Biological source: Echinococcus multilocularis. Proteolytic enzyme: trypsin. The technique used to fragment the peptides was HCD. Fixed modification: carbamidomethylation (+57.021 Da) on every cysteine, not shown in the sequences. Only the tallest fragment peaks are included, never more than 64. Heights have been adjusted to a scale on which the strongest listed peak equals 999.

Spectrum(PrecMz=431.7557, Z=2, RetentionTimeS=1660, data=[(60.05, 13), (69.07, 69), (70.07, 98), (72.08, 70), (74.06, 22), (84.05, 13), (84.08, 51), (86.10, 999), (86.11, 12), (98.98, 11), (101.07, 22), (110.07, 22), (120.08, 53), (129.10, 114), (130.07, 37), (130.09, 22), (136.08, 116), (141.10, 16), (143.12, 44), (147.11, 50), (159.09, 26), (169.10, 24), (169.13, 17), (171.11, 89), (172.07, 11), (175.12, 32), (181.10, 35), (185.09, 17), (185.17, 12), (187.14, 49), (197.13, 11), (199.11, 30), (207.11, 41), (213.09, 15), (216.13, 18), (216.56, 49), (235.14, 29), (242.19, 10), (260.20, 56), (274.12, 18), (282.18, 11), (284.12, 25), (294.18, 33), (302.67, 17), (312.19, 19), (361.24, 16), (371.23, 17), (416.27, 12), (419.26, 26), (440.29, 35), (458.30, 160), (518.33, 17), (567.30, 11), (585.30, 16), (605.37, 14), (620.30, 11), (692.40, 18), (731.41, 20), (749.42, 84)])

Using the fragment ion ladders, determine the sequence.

The precursor ion at m/z 431.7557 carries charge 2+, so its neutral mass is 861.497 Da.

Take water plus a proton (19.018) as the start and read the y series from the C-terminus:
y1 147.11: +128.09 = K
y2 260.20: +113.09 = L/I
y3 361.24: +101.04 = T
y4 458.30: +97.06 = P
y5 605.37: +147.07 = F
y6 692.40: +87.03 = S
y7 749.42: +57.02 = G
Final y -> MH+: 113.08 = L/I

It matches IGSFPTLK, which is 861.496 Da by calculation. Caveat: nothing in these steps tells L from I.

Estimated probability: 0.99
Peak labels: y1 147.11, y2 260.20, y3 361.24, y4 458.30, y5 605.37, y6 692.40, y7 749.42, b2 171.11, y1-H2O 129.10, y1-NH3 130.09, y2-H2O 242.19, y4-H2O 440.29, y5-H2O++ 294.18, y7-H2O 731.41, b6-H2O 585.30, a2 143.12, int PT-H2O 181.10, int PT 199.11, imm S 60.05, imm P 70.07, imm T 74.06, imm K-NH3 84.08, imm L/I 86.10, imm F 120.08